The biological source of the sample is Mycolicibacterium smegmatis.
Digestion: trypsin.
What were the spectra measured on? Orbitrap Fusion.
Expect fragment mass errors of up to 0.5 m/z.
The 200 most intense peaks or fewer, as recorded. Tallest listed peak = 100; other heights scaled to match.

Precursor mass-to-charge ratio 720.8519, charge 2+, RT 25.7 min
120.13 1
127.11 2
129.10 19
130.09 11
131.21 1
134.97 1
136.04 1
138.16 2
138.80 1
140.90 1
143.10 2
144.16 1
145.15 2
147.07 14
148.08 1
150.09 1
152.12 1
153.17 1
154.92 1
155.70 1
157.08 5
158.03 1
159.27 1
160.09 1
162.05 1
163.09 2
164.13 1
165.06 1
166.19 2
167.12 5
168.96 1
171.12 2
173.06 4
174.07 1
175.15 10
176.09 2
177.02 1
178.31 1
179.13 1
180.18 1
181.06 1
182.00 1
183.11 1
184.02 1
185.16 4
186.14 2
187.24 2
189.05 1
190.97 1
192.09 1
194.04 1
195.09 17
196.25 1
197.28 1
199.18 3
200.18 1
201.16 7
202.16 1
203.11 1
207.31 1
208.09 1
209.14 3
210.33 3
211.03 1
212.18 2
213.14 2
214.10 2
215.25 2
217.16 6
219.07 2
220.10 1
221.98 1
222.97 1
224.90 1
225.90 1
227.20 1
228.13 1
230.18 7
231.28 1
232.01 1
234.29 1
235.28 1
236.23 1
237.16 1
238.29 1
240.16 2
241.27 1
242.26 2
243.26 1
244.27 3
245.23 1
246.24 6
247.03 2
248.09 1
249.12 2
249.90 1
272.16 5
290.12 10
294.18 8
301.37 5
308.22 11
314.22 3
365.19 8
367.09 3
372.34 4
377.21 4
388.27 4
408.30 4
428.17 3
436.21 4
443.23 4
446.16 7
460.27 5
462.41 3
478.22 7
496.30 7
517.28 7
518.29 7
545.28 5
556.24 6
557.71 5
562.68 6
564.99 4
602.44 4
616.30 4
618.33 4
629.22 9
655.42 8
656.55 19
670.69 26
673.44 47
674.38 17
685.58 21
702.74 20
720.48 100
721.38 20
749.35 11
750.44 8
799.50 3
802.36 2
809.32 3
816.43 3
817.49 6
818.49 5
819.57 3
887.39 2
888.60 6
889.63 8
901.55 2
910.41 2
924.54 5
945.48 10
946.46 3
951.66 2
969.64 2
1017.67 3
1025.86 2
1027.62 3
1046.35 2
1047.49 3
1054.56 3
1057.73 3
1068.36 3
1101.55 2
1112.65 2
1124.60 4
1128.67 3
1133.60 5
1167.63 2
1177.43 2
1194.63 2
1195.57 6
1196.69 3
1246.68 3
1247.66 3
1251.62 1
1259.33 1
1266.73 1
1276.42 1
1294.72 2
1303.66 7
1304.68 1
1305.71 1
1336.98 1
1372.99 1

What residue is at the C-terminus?
Lysine, K.

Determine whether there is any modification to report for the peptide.
No modification to report.

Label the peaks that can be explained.
129.10 -> y1-H2O, 147.07 -> y1, 167.12 -> a2, 195.09 -> b2, 246.24 -> y2, 290.12 -> b3-H2O, 308.22 -> b3, 377.21 -> b4-H2O, 388.27 -> y4, 478.22 -> b5-H2O, 496.30 -> b5, 517.28 -> y5, 809.32 -> b8, 924.54 -> b9, 945.48 -> y9, 946.46 -> y9 M+1, 1124.60 -> b11, 1133.60 -> y11, 1195.57 -> b12, 1196.69 -> b12 M+1, 1246.68 -> y12, 1294.72 -> b13, 1303.66 -> y13, 1304.68 -> y13 M+1

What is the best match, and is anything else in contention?
- HGLSTPDTDEAAVK - very high

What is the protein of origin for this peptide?
Lactose phosphotransferase system repressor (MSMEI_0085, I7FVI4), residues 182 to 195.